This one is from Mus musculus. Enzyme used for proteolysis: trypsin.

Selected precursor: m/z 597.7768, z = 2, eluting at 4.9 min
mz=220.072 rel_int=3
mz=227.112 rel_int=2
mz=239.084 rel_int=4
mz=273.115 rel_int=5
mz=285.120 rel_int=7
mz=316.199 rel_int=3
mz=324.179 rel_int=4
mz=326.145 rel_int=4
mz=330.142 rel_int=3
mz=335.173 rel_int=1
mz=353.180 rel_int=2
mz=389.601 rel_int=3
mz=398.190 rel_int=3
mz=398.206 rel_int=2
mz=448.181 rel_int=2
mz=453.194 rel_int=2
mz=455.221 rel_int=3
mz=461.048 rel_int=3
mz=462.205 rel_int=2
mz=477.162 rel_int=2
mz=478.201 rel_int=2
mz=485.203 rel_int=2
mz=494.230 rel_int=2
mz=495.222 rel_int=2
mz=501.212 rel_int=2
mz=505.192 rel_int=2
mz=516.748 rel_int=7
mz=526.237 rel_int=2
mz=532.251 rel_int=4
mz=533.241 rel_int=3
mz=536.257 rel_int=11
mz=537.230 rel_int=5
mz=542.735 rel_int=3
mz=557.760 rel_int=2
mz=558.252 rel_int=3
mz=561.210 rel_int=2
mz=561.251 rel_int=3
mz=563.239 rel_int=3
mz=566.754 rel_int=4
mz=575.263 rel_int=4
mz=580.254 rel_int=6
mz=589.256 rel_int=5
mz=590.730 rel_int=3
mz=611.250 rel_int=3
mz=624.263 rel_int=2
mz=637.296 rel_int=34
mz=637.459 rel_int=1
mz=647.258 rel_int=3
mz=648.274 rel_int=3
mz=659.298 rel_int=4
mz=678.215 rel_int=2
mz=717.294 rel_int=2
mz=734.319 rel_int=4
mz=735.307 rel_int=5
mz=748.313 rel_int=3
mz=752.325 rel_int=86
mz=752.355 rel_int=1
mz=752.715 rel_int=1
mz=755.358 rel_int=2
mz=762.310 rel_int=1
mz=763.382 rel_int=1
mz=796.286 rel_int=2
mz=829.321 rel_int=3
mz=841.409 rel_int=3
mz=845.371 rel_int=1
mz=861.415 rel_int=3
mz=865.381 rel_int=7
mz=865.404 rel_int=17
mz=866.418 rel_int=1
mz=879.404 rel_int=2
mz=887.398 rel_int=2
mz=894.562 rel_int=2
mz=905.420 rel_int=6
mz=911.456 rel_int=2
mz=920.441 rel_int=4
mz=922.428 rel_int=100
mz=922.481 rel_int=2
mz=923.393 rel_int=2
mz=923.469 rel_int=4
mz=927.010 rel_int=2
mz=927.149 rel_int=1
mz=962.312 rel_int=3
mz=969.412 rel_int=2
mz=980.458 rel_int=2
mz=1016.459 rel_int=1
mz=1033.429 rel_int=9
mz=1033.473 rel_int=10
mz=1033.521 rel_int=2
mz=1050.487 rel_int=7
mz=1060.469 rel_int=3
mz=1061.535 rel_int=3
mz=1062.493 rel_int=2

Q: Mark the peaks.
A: 273.115 -> b2; 330.142 -> b3; 477.162 -> DTME internal; 516.748 -> y9-H2O 2+; 536.257 -> y4; 558.252 -> b5; 589.256 -> prec-NH3 2+; 637.296 -> y5; 659.298 -> b6; 734.319 -> y6-H2O; 735.307 -> y6-NH3; 752.325 -> y6; 865.404 -> y7; 922.428 -> y8; 1033.473 -> y9-NH3; 1050.487 -> y9

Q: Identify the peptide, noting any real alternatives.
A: (+57.02)-SQGIDTMETR
Confidence: fairly high
Alternative assignments: n/a

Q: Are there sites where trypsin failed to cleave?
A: The peptide contains none.

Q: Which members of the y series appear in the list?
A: y4, y5, y6, y7, y8 and y9.

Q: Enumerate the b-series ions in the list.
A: b2, b3, b5 and b6.